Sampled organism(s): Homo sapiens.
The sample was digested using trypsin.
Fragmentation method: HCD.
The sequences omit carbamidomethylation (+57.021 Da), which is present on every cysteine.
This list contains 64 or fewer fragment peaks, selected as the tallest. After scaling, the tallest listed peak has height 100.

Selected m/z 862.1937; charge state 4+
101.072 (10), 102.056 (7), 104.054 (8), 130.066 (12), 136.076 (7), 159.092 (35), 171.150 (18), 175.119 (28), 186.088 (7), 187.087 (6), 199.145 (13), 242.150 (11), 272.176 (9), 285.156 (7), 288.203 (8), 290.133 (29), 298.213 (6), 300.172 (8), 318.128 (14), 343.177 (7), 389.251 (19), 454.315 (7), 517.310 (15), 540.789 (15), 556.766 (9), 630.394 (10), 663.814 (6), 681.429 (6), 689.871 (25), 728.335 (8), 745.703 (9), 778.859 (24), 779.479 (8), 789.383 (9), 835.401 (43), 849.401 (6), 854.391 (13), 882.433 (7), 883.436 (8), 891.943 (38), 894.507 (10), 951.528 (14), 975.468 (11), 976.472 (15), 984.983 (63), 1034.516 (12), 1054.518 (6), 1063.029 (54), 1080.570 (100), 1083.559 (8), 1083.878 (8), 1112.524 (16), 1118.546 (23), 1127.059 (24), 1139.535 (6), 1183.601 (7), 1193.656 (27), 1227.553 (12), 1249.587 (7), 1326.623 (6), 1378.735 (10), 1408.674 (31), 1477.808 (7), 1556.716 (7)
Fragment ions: 101.072: imm. Q, 102.056: imm. E, 159.092: imm. W, 171.150: a2, 175.119: y1, 186.088: internal-QG, 199.145: b2, 242.150: internal-IQ, 272.176: internal-WL-CO, 285.156: internal-QGV, 298.213: b3, 300.172: internal-WL, 343.177: internal-GVW, 454.315: b4, 540.789: b10^2, 556.766: y8^2, 663.814: y10^2, 689.871: b13^2, 728.335: y11^2, 778.859: y12^2, 779.479: b7, 789.383: y6, 835.401: y13^2, 883.436: y14-NH3^2, 891.943: y14^2, 894.507: b8, 951.528: b9, 975.468: y7, 976.472: y15-NH3^2, 984.983: y15^2, 1034.516: y16^2, 1054.518: y17-NH3^2, 1063.029: y17^2, 1080.570: b10, 1112.524: y8, 1118.546: y18-NH3^2, 1127.059: y18^2, 1183.601: y19^2, 1193.656: b11, 1227.553: y9, 1326.623: y10, 1378.735: b13, 1477.808: b14, 1556.716: y12
Sequences that fit:
* VVVRPVEDGEIQGVWLLTEVDHWNNEKER, secure
Modified residues: none; Chemical formula: C153H237N43O48; Precursor error: +0.9 ppm; Matched intensity: 77%; Cleavages seen: 21 of 28; Protein match: Tumor protein p63-regulated gene 1-like protein (TPRG1L, Q5T0D9); Protein positions: 80-108; Taxon: Homo sapiens; Neutral mass: 3444.746 Da; Order not fixed by the main ion series: P5-E7, N24-E28